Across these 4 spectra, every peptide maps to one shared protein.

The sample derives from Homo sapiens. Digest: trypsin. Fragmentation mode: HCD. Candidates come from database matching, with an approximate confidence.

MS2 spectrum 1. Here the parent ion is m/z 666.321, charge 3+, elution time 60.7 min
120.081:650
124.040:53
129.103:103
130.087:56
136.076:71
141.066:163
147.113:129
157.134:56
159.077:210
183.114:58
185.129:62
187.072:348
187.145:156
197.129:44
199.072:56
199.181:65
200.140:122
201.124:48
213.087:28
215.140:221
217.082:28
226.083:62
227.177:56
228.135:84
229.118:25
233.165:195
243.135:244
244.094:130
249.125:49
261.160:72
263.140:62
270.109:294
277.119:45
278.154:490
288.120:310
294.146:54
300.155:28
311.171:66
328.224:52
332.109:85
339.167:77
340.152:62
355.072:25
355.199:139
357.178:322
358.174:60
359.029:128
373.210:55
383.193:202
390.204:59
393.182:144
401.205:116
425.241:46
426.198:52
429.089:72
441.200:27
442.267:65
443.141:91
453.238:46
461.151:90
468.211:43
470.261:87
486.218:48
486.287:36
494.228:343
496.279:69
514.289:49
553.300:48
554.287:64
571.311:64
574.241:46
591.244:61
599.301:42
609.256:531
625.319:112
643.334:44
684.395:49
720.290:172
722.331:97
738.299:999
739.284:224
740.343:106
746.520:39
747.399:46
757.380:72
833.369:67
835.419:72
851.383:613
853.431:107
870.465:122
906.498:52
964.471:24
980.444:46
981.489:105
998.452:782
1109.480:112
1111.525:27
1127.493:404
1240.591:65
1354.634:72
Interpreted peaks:
  120.08 imm(F)
  129.10 y1-H2O
  130.09 y1-NH3
  147.11 y1
  159.08 a2
  187.07 b2
  187.15 internal TI-CO
  197.13 internal TI-H2O
  199.07 internal DT-H2O
  199.18 internal IL-CO
  200.14 internal NI-CO
  215.14 internal TI
  217.08 internal DT
  226.08 internal EN-H2O
  227.18 internal IL
  228.14 internal NI
  233.17 internal FL-CO
  243.14 internal LE
  244.09 internal EN
  249.13 internal EF-CO
  261.16 internal FL
  270.11 b3-H2O
  277.12 internal EF
  278.15 y2
  288.12 b3
  328.22 internal TIL
  332.11 internal DTD
  339.17 internal LEN-H2O
  357.18 internal LEN
  373.21 a4
  383.19 b4-H2O
  390.20 internal IEF
  393.18 y3
  401.21 b4
  426.20 y7 2+
  461.15 internal EDTD
  470.26 internal ILEN
  486.22 internal ENIE
  494.23 y4
  496.28 b5-H2O
  514.29 b5
  591.24 y5-H2O
  609.26 y5
  625.32 b6-H2O
  643.33 b6
  720.29 y6-H2O
  738.30 y6
  740.34 b7-NH3
  757.38 b7
  833.37 y7-H2O
  851.38 y7
  853.43 b8-NH3
  870.47 b8
  980.44 y8-H2O
  981.49 b9-H2O
  998.45 y8
  1109.48 y9-H2O
  1127.49 y9
  1240.59 y10
  1354.63 y11
Top candidate: GETILENIEFLEDTDMK
Reliability: 0.99
Could also be: none

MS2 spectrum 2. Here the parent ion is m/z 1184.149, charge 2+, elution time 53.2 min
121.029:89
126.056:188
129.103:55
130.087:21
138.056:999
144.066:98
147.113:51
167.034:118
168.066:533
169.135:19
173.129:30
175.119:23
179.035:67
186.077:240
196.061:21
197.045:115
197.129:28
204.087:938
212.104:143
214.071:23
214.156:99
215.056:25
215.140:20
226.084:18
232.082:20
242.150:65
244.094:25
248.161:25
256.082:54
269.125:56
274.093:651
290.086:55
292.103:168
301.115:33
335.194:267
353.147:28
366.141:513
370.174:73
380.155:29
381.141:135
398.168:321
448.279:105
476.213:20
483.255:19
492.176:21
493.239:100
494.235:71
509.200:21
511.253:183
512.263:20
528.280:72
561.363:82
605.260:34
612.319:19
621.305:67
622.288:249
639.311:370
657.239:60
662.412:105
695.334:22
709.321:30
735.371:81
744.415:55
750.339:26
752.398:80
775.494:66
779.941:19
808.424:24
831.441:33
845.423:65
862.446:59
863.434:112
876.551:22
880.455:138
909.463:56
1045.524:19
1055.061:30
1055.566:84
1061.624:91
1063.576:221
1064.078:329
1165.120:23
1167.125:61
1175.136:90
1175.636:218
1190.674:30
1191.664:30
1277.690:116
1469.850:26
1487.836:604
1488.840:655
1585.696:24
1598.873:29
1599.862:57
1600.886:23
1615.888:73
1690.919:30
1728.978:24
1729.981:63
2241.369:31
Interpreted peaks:
  129.10 y1-H2O
  130.09 y1-NH3
  147.11 y1
  214.16 a2
  242.15 b2
  248.16 y2
  269.13 internal PNG
  301.12 internal NGE
  335.19 y3
  398.17 internal PNGE
  448.28 y4
  493.24 b5-NH3
  511.25 internal PNGEL
  561.36 y5
  621.31 b6-H2O
  622.29 b6-NH3
  639.31 b6
  662.41 y6
  735.37 b7-NH3
  744.42 y14 2+
  752.40 b7
  775.49 y7
  862.45 b8-H2O
  863.43 b8-NH3
  876.55 y8
  880.46 b8
  1055.06 y20-NH3 2+
  1061.62 y10
  1063.58 y20 2+
  1064.08 y20 2+ isotope
  1175.14 precursor-H2O 2+
  1175.64 precursor-NH3 2+
  1190.67 y11
  1277.69 y12
  1487.84 y14
  1488.84 y14 isotope
  1598.87 y15-NH3
  1615.89 y15
  1728.98 y16
Top candidate: QLPNGELQPLSENATLTLISTK
Reliability: 0.99
Could also be: none

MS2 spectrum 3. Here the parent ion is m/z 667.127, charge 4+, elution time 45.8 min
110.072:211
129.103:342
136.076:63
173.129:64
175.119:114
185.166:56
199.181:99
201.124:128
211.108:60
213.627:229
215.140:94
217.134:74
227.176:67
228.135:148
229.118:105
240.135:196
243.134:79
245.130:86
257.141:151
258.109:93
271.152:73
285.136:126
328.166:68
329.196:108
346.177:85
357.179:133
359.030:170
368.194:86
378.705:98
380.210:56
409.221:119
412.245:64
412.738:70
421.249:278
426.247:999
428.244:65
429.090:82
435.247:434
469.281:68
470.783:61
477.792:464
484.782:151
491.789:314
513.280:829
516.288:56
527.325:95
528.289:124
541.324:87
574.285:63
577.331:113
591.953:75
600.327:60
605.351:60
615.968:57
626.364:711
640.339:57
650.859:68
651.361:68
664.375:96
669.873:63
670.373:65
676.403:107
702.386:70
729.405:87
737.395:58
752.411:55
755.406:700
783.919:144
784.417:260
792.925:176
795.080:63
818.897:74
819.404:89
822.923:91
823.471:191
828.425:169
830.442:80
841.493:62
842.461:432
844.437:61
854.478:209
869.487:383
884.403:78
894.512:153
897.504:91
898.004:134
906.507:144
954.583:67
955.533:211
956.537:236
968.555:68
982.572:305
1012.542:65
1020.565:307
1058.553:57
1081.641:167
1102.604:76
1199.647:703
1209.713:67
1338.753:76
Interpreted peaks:
  173.13 internal TV-CO
  175.12 y1
  199.18 internal LI-CO
  201.12 internal TV
  211.11 internal EV-H2O
  213.63 y4 2+
  215.14 internal EL-CO
  217.13 internal PF-CO
  227.18 internal LI
  228.14 internal VQ
  229.12 internal EV
  243.13 internal EL
  245.13 internal PF
  257.14 y5 2+
  258.11 internal QE
  271.15 b2
  328.17 internal PFT-H2O
  329.20 y3
  346.18 internal PFT
  357.18 internal VQE
  378.71 b6 2+
  409.22 y4-NH3
  426.25 y4
  435.25 b7 2+
  491.79 b8 2+
  513.28 y5
  528.29 b4
  541.32 b9 2+
  600.33 y11 2+
  605.35 b10 2+
  626.36 y6
  664.38 y12 2+
  669.87 b11 2+
  670.37 b11 2+ isotope
  737.40 y7-H2O
  755.41 y7
  783.92 y14-H2O 2+
  784.42 y14-NH3 2+
  792.93 y14 2+
  841.49 a7
  842.46 y15 2+
  854.48 y8
  869.49 b7
  897.50 b15-H2O 2+
  898.00 b15-H2O 2+ isotope
  906.51 b15 2+
  954.58 a8
  955.53 y9
  956.54 y9 isotope
  982.57 b8
  1020.57 b17 2+
  1081.64 b9
  1199.65 y11
  1338.75 b11
Top candidate: NRKEVELIVQEKPFTVEISPGPR
Reliability: 0.99
Could also be: none

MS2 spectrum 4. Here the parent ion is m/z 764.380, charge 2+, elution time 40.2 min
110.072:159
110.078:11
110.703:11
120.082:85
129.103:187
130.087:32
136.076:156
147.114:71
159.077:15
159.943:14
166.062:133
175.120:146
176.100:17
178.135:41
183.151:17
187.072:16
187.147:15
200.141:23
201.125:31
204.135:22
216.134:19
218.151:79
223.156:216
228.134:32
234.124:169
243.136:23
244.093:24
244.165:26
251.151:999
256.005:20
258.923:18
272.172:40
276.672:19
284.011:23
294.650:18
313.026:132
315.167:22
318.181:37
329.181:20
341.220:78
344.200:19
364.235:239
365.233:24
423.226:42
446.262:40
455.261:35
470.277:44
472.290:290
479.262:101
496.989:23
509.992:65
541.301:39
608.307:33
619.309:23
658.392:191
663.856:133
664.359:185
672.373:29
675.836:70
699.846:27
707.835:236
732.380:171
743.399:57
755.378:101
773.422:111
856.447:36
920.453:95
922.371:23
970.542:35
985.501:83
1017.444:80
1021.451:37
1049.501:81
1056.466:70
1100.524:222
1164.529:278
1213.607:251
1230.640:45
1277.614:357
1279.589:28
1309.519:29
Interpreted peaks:
  110.07 imm(H)
  175.12 y1
  201.13 internal TV
  223.16 a2
  251.15 b2
  364.24 b3
  455.26 y4-NH3
  472.29 y4
  479.26 b4
  608.31 b5
  658.39 y6
  675.84 y12-CH4SO 2+
  707.84 y12 2+
  732.38 precursor-CH4SO 2+
  755.38 precursor-H2O 2+
  773.42 y7
  920.45 y8
  985.50 y9-CH4SO
  1049.50 y9
  1056.47 b9
  1100.52 y10-CH4SO
  1164.53 y10
  1213.61 y11-CH4SO
  1277.61 y11
Top candidate: LHIDEM(ox)DSVPTVR
Reliability: 0.99
Could also be: none

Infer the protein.
Vascular cell adhesion protein 1 (VCAM1, P19320).

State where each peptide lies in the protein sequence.
LHIDEMDSVPTVR (199-211), NRKEVELIVQEKPFTVEISPGPR (300-322), GETILENIEFLEDTDMK (443-459), QLPNGELQPLSENATLTLISTK (549-570).

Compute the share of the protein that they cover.
10% coverage, from 75 of 739 residues.